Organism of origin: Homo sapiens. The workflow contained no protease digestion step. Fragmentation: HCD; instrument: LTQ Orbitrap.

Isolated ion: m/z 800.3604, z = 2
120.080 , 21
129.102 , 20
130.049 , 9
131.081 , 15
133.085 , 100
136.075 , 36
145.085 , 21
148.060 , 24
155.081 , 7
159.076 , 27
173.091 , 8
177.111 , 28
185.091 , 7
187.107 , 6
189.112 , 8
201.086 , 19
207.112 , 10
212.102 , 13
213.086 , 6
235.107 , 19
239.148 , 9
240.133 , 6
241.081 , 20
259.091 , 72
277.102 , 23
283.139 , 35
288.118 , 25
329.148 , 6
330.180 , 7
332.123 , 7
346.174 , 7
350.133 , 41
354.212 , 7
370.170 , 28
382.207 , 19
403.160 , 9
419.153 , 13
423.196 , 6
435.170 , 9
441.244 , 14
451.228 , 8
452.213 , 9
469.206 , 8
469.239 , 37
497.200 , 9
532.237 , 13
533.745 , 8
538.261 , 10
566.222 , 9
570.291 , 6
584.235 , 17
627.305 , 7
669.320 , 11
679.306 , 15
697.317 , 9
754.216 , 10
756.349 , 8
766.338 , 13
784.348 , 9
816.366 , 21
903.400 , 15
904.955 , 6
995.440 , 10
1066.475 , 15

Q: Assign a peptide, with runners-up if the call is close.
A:
* YADFSISPNAVSAEE - 0.99

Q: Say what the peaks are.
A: 259.091 = y2-H2O+, 350.133 = b3+, 469.239 = PNAVS internal, 136.075 = imm. Y, 283.139 = PNA internal, 370.170 = SPNA internal, 288.118 = SAE internal, 148.060 = y1+, 277.102 = y2+, 816.366 = y8+, 120.080 = imm. F, 235.107 = b2+, 382.207 = PNAV internal, 584.235 = b5+, 1066.475 = b10+, 679.306 = b6-H2O+, 903.400 = y9+, 766.338 = b7-H2O+, 669.320 = a6+, 995.440 = b9+, 207.112 = a2+, 130.049 = y1-H2O+, 435.170 = y4+, 784.348 = b7+, 497.200 = b4+, 697.317 = b6+, 566.222 = b5-H2O+, 756.349 = a7+, 469.206 = a4+, 332.123 = b3-H2O+

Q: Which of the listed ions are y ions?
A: y1, y2, y4, y8 and y9.

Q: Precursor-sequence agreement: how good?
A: Expected m/z 800.3623; deviation -2.4 ppm.

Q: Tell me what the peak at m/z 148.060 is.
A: For m/z 148.060, the assignment is y1+: the last residue (E), charge 1+.

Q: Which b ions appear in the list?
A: b2, b3, b4, b5, b6, b7, b9 and b10.